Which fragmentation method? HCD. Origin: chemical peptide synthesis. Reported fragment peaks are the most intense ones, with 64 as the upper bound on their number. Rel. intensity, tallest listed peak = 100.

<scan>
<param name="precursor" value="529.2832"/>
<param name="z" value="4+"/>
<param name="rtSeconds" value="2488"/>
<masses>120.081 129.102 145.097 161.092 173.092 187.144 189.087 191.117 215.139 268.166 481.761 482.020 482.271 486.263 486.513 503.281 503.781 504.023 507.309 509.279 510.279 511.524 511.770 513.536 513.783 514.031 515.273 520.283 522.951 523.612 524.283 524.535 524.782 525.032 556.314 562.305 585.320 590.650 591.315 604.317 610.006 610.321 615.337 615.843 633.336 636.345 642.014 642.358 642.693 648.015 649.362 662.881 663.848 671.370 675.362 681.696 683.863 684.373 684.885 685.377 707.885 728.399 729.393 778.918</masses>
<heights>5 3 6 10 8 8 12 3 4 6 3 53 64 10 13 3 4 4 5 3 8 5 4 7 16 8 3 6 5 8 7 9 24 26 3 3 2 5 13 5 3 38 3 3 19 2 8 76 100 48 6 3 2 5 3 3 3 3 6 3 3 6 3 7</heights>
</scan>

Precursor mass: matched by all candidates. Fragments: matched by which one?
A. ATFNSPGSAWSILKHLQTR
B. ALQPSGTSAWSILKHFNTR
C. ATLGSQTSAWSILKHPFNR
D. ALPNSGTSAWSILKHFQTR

Select C (ATLGSQTSAWSILKHPFNR).

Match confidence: very strong
Labelled peaks:
y9 2+: 556.314
y10 2+: 649.362
y11 2+: 684.885
y12 2+: 728.399
y13 2+: 778.918
y14 3+: 562.305
y15 3+: 591.315
y16 3+: 610.321
y17 3+: 648.015
y17 4+: 486.263
y18 3+: 681.696
y18 4+: 511.524
b2: 173.092
y4-H2O: 515.273
b3-H2O: 268.166
a2: 145.097
parent-H2O 4+: 524.782
parent-NH3 4+: 525.032
internal-KHPF: 510.279
immonium F: 120.081
y17 4+ iso1: 486.513
y18 4+ iso1: 511.770